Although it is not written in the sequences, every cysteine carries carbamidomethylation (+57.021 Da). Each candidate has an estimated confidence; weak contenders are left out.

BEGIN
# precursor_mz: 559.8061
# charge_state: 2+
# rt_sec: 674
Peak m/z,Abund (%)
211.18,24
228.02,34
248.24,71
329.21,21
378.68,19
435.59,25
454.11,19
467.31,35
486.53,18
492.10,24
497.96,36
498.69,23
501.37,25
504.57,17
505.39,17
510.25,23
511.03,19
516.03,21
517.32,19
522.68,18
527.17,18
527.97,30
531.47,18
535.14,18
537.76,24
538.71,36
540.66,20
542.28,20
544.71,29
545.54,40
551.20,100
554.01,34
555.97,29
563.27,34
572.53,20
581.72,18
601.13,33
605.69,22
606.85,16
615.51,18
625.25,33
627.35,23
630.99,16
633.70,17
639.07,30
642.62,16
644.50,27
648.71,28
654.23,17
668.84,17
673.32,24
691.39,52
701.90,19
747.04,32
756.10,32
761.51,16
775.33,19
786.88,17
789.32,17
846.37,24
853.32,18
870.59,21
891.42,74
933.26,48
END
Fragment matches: 211.18 (b(2)-NH3+), 228.02 (b(2)+), 248.24 (y(2)+), 329.21 (b(3)+), 492.10 (y(4)+), 510.25 (y(9)++), 563.27 (y(5)+), 627.35 (b(6)+), 673.32 (y(6)-H2O+), 691.39 (y(6)+), 853.32 (b(8)-H2O+), 891.42 (y(8)+)
Putative IDs:
1. VQTVKAEDTK (confidence 99%)
PTMs: none | Explained intensity: 25% | Backbone bonds with an ion: 7 of 9 | Source protein: Large ribosomal subunit protein eL20 (rpl-18A, O44480) | Neutral mass: 1117.598 Da | Order not shown by the fragments: E7-D8, T9-K10

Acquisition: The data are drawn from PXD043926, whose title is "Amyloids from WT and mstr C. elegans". The sample was sourced from Caenorhabditis elegans. Digestion was done with trypsin. Acquisition details: instrument Orbitrap Fusion Lumos, fragmentation HCD. Fragment tolerance: 0.5 m/z.